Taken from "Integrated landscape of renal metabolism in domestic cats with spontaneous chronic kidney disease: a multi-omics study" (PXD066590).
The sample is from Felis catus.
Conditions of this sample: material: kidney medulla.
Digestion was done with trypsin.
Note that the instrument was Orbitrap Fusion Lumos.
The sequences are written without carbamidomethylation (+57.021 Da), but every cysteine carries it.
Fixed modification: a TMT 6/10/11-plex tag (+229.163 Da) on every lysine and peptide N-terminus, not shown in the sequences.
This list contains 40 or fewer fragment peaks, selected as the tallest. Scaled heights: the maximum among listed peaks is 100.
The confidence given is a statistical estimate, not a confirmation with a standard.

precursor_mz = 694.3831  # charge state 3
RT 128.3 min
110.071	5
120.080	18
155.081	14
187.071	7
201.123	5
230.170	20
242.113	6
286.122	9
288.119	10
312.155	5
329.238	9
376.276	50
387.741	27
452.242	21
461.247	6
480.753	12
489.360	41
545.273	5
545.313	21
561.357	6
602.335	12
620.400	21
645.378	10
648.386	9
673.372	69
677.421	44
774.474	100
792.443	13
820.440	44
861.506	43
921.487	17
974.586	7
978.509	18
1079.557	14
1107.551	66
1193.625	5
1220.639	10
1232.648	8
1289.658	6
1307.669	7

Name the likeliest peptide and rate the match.
VTN(+0.98)GAFTGEISPGMIK
How sure: firm

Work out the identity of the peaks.
120.080,imm. F
155.081,internal PG
187.071,internal GE
201.123,internal IS
230.170,intact tag
242.113,internal SPG
286.122,internal PGM
288.119,internal TGE
329.238,b1
376.276,y1
387.741,y5^2
489.360,y2
545.313,b3
602.335,b4
620.400,y3
645.378,a5
673.372,b5
677.421,y4
774.474,y5
792.443,a6
820.440,b6
861.506,y6
921.487,b7
974.586,y7
978.509,b8
1079.557,a9
1107.551,b9
1220.639,b10
1289.658,b11-H2O
1307.669,b11

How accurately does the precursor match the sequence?
Using the theoretical m/z of 694.3833, one obtains an error of -0.3 ppm.

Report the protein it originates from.
Triosephosphate isomerase (USP5, A0ABI7XRR2), residues 911 to 926.